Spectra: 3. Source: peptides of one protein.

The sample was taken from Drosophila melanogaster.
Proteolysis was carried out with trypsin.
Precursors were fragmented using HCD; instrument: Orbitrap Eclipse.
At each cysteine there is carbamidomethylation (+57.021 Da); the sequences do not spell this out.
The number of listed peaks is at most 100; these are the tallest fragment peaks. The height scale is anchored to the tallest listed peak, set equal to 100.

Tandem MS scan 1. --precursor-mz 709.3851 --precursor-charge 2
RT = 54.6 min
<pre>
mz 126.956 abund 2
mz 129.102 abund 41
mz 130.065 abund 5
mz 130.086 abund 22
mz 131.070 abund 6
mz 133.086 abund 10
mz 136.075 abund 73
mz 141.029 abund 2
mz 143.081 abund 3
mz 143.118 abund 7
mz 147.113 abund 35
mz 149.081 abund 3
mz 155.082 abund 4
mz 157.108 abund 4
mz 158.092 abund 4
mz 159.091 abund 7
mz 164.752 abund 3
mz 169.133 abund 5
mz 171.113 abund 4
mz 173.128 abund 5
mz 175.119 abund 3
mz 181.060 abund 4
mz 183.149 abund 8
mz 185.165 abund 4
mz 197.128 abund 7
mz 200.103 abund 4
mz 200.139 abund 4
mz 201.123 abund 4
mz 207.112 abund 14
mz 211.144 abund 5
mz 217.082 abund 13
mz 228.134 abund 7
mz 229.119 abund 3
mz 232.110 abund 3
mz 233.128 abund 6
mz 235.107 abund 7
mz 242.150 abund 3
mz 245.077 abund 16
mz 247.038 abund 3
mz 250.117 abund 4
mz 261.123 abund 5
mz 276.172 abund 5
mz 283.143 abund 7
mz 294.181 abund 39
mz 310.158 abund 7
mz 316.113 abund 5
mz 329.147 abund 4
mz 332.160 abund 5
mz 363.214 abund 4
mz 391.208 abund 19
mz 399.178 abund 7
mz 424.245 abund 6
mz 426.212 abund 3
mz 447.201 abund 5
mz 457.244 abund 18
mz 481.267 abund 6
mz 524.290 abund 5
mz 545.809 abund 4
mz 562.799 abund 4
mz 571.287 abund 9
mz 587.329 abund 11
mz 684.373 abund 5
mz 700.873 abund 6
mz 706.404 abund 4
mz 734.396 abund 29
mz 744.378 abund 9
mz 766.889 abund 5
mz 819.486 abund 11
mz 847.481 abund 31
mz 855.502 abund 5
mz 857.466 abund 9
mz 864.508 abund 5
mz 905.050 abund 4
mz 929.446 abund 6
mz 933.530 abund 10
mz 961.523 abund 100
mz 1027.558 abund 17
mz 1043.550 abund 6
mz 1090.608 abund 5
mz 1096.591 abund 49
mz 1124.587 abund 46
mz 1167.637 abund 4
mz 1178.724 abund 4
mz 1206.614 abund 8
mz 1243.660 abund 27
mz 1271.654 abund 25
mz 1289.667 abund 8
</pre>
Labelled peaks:
147.113,y1 +K
294.181,y2 +F
457.244,y3 +Y
571.287,y4 +N
684.373,y5 +L
1027.558,y8 +PVF
235.107,b2 +SF
391.208,b3 +R
587.329,b5 +PV
734.396,b6 +F
847.481,b7 +L
424.245,b7++
961.523,b8 +N
481.267,b8++
1124.587,b9 +Y
562.799,b9++
1271.654,b10 +F
129.102,y1-H2O
130.086,y1-NH3
276.172,y2-H2O
207.112,a2
363.214,a3
706.404,a6
819.486,a7
933.530,a8
1096.591,a9
1243.660,a10
700.873,precursor-NH3++
169.133,int PV-CO
197.128,int PV
200.139,int LN-CO
228.134,int LN
136.075,immonium Y
Sequences that fit:
  SFRPVFLNYFK (confident, 99%)

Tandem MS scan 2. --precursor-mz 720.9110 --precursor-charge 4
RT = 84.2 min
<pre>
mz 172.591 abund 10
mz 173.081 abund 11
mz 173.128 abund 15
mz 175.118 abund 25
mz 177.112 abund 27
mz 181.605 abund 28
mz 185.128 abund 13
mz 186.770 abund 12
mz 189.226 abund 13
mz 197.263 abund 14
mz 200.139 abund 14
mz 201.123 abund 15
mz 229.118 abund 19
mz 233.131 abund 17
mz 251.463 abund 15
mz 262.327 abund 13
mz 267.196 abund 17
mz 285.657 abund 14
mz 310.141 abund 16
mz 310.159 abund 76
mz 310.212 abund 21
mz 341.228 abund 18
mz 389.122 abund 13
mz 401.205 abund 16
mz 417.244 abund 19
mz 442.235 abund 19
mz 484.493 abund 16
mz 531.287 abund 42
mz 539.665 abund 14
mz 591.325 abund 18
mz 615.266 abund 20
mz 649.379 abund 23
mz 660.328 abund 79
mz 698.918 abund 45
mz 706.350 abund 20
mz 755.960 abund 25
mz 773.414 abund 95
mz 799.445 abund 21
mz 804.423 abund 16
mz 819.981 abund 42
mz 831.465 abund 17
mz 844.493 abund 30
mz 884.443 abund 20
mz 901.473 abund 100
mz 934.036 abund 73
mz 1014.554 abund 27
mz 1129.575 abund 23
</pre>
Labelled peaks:
175.118,y1 +R
417.244,y3 +LE
531.287,y4 +N
660.328,y5 +E
773.414,y6 +I
901.473,y7 +Q
1014.554,y8 +I
1129.575,y9 +D
185.128,b2 +AI
341.228,b3 +R
649.379,b12++
698.918,b13++ +V
819.981,b15++ +LE
934.036,b17++ +LD
884.443,y7-NH3
442.235,y7-H2O++
200.139,int AK
201.123,int LD-CO
229.118,int LD
401.205,int VVSD
Sequences that fit:
  AIRPFAKLVVSDVLELDIQIENLER (confident, 99%)

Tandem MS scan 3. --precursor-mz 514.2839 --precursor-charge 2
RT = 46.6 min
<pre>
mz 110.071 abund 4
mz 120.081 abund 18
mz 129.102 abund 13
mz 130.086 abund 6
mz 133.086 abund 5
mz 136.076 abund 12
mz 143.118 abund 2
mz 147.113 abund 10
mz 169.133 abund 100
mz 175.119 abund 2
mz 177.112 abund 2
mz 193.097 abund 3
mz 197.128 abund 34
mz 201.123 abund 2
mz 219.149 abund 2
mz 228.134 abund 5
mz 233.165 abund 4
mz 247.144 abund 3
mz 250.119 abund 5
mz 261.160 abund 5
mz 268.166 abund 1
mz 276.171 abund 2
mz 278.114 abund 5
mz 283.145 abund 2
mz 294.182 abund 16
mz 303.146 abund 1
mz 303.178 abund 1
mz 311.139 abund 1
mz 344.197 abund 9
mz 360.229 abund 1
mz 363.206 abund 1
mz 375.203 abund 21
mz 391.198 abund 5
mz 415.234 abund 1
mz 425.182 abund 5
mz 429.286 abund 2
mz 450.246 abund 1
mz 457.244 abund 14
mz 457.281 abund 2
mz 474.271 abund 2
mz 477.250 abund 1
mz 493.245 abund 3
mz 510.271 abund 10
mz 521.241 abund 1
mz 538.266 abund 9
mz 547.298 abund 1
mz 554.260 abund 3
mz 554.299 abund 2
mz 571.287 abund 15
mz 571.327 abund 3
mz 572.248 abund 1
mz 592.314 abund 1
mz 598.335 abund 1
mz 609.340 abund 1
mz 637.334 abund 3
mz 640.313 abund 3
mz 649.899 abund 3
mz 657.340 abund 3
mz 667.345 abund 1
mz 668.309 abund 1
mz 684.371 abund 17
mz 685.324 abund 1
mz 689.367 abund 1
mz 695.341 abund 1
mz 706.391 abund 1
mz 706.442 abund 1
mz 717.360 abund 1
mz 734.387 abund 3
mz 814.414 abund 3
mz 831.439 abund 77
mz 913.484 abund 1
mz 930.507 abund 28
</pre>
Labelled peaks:
147.113,y1 +K
294.182,y2 +F
457.244,y3 +Y
571.287,y4 +N
684.371,y5 +L
831.439,y6 +F
930.507,y7 +V
197.128,b2 +PV
344.197,b3 +F
457.281,b4 +L
571.327,b5 +N
734.387,b6 +Y
129.102,y1-H2O
130.086,y1-NH3
276.171,y2-H2O
554.260,y4-NH3
667.345,y5-NH3
814.414,y6-NH3
913.484,y7-NH3
554.299,b5-NH3
717.360,b6-NH3
169.133,a2
429.286,a4
706.391,a6
219.149,int VF-CO
228.134,int LN
233.165,int FL-CO
247.144,int VF
250.119,int NY-CO
261.160,int FL
278.114,int NY
283.145,int YF-CO
311.139,int YF
360.229,int VFL
375.203,int FLN
391.198,int LNY
425.182,int NYF
474.271,int VFLN
538.266,int FLNY
120.081,immonium F
136.076,immonium Y
Sequences that fit:
  PVFLNYFK (confident, 99%)

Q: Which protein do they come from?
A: Maternal protein exuperantia (exu, P28750).

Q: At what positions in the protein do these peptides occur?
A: AIRPFAKLVVSDVLELDIQIENLER (296-320), SFRPVFLNYFK (323-333), PVFLNYFK (326-333).

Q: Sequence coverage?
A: 36 of 532 amino acid residues (7%).